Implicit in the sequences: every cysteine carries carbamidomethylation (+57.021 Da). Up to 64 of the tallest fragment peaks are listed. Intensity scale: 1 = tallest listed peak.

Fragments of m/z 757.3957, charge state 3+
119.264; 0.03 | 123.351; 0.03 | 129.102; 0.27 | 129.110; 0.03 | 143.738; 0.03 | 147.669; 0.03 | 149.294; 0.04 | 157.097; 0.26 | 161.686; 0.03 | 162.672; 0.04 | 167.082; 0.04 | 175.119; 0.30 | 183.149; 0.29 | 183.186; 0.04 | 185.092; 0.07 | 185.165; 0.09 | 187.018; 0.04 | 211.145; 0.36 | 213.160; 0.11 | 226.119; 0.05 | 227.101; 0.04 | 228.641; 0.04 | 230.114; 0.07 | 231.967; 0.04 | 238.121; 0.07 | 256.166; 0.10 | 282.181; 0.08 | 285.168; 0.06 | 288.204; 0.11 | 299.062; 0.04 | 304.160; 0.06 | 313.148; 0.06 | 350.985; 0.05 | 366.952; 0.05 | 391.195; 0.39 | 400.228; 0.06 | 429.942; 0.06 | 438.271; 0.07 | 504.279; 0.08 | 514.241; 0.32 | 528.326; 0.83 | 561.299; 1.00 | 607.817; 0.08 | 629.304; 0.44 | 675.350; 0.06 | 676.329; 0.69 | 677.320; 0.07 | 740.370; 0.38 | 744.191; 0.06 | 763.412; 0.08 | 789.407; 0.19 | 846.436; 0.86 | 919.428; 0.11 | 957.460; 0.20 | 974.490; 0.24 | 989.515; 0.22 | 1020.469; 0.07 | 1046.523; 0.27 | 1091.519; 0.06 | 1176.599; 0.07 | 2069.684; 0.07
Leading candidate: [Acetyl]-GAPLAGTNKETTIQGLDGLSER 0.70; GAPLAGTNK[Acetyl]ETTIQGLDGLSER 0.20
Source protein: Fructose-bisphosphate aldolase B (ALDOB, P05062)
Measured neutral mass: 2269.165 Da
Peaks accounted for, assuming the first:
175.12 y1
230.11 internal AGT
282.18 internal APL
304.16 y2
391.20 y3
504.28 y4
561.30 y5
676.33 y6
789.41 y7
846.44 y8
957.46 y9-NH3
974.49 y9

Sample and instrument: Source organism: Homo sapiens. Peptides were fragmented with HCD.